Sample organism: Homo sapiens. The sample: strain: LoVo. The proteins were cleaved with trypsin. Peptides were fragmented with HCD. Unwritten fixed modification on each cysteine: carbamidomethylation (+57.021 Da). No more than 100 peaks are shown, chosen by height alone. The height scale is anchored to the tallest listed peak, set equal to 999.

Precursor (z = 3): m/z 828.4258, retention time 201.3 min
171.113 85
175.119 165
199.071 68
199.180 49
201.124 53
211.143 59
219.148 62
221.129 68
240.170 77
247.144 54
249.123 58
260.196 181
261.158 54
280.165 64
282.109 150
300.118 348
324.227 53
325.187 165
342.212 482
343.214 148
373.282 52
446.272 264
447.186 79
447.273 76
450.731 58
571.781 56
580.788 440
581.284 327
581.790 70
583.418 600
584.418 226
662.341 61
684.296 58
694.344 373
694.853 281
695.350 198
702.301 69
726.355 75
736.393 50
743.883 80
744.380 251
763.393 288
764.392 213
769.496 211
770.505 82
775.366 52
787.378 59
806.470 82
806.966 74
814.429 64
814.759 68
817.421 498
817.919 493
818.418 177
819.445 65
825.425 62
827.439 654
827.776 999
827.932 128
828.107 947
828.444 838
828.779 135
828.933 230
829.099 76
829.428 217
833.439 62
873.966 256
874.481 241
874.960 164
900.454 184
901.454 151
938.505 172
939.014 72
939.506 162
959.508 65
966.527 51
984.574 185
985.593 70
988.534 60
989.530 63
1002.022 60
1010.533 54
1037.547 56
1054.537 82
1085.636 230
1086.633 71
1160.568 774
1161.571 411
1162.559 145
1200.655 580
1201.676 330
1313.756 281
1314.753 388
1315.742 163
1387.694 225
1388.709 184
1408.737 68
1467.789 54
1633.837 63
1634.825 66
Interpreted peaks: 175.119 -> y1+, 199.071 -> b2-H2O+, 300.118 -> b3-H2O+, 325.187 -> internal-GGLP, 446.272 -> y4+, 447.186 -> b4-H2O+, 447.273 -> y4+ isotope, 450.731 -> y8++, 571.781 -> y10-H2O++, 580.788 -> y10++, 662.341 -> y6+, 694.344 -> y13++, 743.883 -> y14++, 763.393 -> y7+, 764.392 -> y7+ isotope, 817.421 -> y15++, 817.919 -> y15++ isotope, 818.418 -> y15++ 2nd isotope, 873.966 -> y16++, 900.454 -> y8+, 901.454 -> y8+ isotope, 959.508 -> y17++, 1160.568 -> y10+, 1161.571 -> y10+ isotope, 1387.694 -> y13+, 1633.837 -> y15+
Possible sequences:
1) DTTFTK[Carbamyl]IFVGGLPYHTTDASLR: 0.99
Chemical formula: C112H171N29O35; Calculated monoisotopic mass: 2482.2492 Da; Precursor error: +2.5 ppm; Bonds covered: 11 of 21; Organism: Homo sapiens